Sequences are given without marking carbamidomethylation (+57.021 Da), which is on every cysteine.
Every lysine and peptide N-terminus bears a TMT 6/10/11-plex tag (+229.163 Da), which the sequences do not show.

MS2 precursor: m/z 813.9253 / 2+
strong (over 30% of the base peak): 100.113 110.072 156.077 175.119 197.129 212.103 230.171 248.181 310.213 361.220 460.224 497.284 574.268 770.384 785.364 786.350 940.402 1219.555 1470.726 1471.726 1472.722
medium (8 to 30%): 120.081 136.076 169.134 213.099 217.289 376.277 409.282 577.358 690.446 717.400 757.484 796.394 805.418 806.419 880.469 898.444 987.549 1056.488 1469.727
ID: TASVEYLQEMAR - high
Theoretical neutral mass: 1625.8286 Da; Precursor mass error: +4.6 ppm; Cleavages seen: 3 of 11; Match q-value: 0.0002
Ions assigned:
immonium Y	136.076
y1	175.119
whole tag	230.171
b5	717.400
p-NH3²⁺	805.418
b6	880.469

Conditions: This sample is of Rattus norvegicus origin. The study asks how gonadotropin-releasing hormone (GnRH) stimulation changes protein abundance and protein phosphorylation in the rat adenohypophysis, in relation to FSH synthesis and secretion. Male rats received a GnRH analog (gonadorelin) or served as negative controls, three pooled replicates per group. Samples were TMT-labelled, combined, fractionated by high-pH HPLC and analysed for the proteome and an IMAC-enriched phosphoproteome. The sample: material: adenohypophysis; multiplexed conditions: negative control and GnRH (gonadorelin) treated. The digestion used trypsin. Acquisition details: instrument Q Exactive HF, fragmentation HCD.